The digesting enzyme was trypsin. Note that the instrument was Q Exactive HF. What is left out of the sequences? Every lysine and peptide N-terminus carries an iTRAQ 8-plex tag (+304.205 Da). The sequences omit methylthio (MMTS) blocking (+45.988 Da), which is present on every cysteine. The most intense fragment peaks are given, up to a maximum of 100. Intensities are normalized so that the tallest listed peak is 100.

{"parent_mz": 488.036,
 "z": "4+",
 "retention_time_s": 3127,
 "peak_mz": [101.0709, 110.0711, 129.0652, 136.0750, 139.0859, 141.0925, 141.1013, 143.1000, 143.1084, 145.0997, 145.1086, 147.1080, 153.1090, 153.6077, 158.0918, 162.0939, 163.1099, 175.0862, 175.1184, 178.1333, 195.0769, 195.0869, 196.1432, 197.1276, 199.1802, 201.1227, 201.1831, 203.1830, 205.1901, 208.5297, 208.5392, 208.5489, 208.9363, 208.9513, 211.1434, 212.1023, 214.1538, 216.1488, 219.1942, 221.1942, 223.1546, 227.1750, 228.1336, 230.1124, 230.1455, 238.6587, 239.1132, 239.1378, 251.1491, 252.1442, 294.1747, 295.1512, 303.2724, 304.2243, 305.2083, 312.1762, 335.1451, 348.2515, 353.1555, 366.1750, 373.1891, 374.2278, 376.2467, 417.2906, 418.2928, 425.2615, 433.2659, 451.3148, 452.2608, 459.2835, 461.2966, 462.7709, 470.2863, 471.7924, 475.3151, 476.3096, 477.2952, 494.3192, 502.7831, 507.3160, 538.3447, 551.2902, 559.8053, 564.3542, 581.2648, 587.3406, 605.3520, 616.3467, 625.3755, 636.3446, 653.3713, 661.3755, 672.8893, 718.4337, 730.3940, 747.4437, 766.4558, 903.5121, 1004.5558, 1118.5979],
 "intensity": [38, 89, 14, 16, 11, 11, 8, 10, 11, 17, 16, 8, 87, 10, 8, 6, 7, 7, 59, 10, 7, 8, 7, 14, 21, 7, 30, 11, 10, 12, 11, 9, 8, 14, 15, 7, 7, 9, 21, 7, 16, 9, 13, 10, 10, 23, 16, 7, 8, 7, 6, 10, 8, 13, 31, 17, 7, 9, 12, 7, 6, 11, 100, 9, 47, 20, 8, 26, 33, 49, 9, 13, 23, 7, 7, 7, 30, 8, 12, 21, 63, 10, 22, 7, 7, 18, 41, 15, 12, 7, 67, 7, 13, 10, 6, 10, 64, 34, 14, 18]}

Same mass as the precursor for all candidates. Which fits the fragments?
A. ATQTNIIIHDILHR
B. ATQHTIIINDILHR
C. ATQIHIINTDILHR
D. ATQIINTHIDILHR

D fits best.

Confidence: firm, 99%
Peak identities: [(175.1184, "y_1 +R"), (312.1762, "y_2 +H"), (425.2615, "y_3 +L"), (538.3447, "y_4 +I"), (653.3713, "y_5 +D"), (766.4558, "y_6 +I"), (903.5121, "y_7 +H"), (452.2608, "y_7++"), (1004.5558, "y_8 +T"), (502.7831, "y_8++"), (1118.5979, "y_9 +N"), (559.8053, "y_9++"), (616.3467, "y_10++ +I"), (672.8893, "y_11++ +I"), (376.2467, "b_1 +A"), (477.2952, "b_2 +T"), (605.3520, "b_3 +Q"), (718.4337, "b_4 +I"), (158.0918, "y_1-NH3"), (295.1512, "y_2-NH3"), (636.3446, "y_5-NH3"), (551.2902, "y_9-NH3++"), (459.2835, "b_2-H2O"), (587.3406, "b_3-H2O"), (348.2515, "a_1"), (199.1802, "internal II-CO"), (212.1023, "internal TQ-H2O"), (223.1546, "internal HI-CO"), (227.1750, "internal II"), (228.1336, "internal IN"), (230.1124, "internal TQ"), (239.1132, "internal TH"), (251.1491, "internal HI"), (335.1451, "internal NTH-H2O"), (353.1555, "internal NTH"), (366.1750, "internal HID"), (101.0709, "Imm-Q"), (110.0711, "Imm-H")]